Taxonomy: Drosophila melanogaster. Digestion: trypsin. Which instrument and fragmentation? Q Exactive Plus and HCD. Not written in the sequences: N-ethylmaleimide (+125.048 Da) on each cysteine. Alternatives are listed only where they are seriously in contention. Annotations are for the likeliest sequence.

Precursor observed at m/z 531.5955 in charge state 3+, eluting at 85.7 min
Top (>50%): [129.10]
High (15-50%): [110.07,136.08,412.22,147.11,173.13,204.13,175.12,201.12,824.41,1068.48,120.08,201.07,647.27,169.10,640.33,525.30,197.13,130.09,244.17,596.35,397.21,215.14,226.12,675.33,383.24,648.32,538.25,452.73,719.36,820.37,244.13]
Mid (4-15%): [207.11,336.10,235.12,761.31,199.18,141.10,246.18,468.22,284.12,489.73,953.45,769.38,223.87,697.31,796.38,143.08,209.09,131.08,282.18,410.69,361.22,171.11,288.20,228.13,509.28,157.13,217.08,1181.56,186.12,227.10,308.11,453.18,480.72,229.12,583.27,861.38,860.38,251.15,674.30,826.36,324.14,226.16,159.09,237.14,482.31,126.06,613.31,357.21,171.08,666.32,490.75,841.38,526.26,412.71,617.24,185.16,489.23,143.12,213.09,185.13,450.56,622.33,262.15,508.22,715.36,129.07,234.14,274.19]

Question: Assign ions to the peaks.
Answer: {"y1 +K": 147.11, "y2 +V": 246.18, "y3 +H": 383.24, "y4 +V": 482.31, "y5 +N": 596.35, "y6 +C": 824.41, "y6++": 412.71, "y7 +E": 953.45, "y8 +D": 1068.48, "y9 +L": 1181.56, "y11++ +PA": 675.33, "y11+++": 450.56, "b2 +KD": 244.13, "b4 +PA": 412.22, "b5 +L": 525.30, "b6 +D": 640.33, "b7 +E": 769.38, "b11++": 674.30, "y1-H2O": 129.10, "y1-NH3": 130.09, "y7-H2O++": 468.22, "y11-H2O++": 666.32, "b2-H2O": 226.12, "b2-NH3": 227.10, "b6-H2O": 622.33, "PAL internal": 282.18, "DPA internal": 284.12, "DPAL internal": 397.21, "H immonium": 110.07}

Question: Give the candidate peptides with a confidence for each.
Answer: KDPALDECNVHVK
Probability correct: 0.99